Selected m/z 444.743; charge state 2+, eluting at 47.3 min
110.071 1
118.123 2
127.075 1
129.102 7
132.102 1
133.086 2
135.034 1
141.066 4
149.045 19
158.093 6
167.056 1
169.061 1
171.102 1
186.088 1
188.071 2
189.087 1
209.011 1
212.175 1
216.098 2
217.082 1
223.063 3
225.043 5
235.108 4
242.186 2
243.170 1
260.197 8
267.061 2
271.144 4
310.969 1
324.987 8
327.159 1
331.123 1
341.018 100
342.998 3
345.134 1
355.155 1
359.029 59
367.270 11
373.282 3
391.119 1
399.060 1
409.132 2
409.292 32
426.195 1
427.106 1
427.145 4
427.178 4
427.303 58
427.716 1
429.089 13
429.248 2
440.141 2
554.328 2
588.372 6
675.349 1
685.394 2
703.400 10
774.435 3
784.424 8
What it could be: {"NADSQIKL": 0.90}
Modified residues: none
Molecular formula: C37H65N11O14
Share of listed intensity explained: 11%
From protein: Histone H1.0 (H1-0, P07305)
Residues: 63-70
Taxon: Homo sapiens
Order not fixed by the main ion series: S4-Q5
Fragment assignments:
y1+ 132.102
a2+ 158.093
b2-NH3+ 169.061
b2+ 186.088
y2-H2O+ 242.186
y2-NH3+ 243.170
y2+ 260.197
y3+ 373.282
y5+ 588.372
y6-H2O+ 685.394
y6+ 703.400
y7+ 774.435

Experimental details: Species sampled: Homo sapiens. Sample conditions: material: primary tumor tissue (large intestine); clinical group: colorectal adenocarcinoma; extract: HLA class I peptides (W6/32 immunoprecipitation). No digest: the peptides were measured without adding a protease. Instrument of acquisition: Orbitrap Ascend.